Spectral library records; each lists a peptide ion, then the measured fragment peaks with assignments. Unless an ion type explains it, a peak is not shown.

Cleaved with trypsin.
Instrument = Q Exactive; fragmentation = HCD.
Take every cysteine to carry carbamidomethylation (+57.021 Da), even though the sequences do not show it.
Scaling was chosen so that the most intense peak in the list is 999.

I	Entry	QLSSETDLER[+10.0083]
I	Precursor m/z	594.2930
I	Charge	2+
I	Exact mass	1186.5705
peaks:
(946.435 742) = y8
(859.397 179) = y7
(772.367 152) = y6
(754.353 52) = y6-H2O
(643.334 336) = y5
(585.282 742) = p-H2O 2+
(542.281 67) = y4
(427.253 284) = y3
(314.170 67) = y2
(312.155 66) = b3-NH3
(242.151 82) = b2
(225.124 150) = b2-NH3
(224.141 157) = b2-H2O
(214.155 427) = a2
(201.124 235) = int. LS
(185.128 999) = y1
(173.129 374) = int. LS-CO
(102.056 149) = immonium E
(101.072 418) = a1
Reliability: very high, 99%